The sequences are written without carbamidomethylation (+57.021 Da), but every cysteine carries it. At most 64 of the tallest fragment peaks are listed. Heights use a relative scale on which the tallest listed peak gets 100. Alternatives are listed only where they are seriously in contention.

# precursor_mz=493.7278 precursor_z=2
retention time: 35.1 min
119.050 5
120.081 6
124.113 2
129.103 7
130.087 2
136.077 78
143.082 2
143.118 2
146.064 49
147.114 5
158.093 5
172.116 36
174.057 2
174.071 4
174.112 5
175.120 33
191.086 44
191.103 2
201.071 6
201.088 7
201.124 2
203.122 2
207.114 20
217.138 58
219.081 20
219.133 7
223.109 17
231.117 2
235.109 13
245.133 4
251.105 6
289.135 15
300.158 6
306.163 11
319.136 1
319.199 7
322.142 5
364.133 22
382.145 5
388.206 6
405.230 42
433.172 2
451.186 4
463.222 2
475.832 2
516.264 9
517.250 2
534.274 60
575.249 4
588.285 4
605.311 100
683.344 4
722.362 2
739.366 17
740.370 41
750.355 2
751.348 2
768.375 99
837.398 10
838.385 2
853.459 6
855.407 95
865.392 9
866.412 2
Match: MSYAEVMR (high, 99%)
Monoisotopic mass: 985.4361 Da; Bond coverage: 7 of 7; Protein: ATPase GET3 (GET3, O43681); Residues: 146-153; Taxon: Homo sapiens; Precursor neutral mass: 985.441 Da; Stretches of unproven order: none
Fragment assignments:
  605.311 y5
  768.375 y6
  855.407 y7
  136.077 immonium Y
  534.274 y4
  191.086 a2
  405.230 y3
  175.120 y1
  364.133 b3-H2O
  219.081 b2
  207.114 internal YA-CO
  223.109 internal SY-CO
  289.135 y2-NH3
  235.109 internal YA
  306.163 y2
  837.398 y7-H2O
  516.264 y4-H2O
  201.088 internal AE
  388.206 y3-NH3
  201.071 b2-H2O
  251.105 internal SY
  300.158 internal AEV
  158.093 y1-NH3
  322.142 internal SYA
  382.145 b3
  451.186 internal SYAE
  588.285 y5-NH3
  751.348 y6-NH3
  838.385 y7-NH3
  517.250 y4-NH3
  231.117 internal VM
  463.222 internal YAEV
  203.122 internal VM-CO

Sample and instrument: Taxonomy: Homo sapiens. Fragment ions were generated by HCD.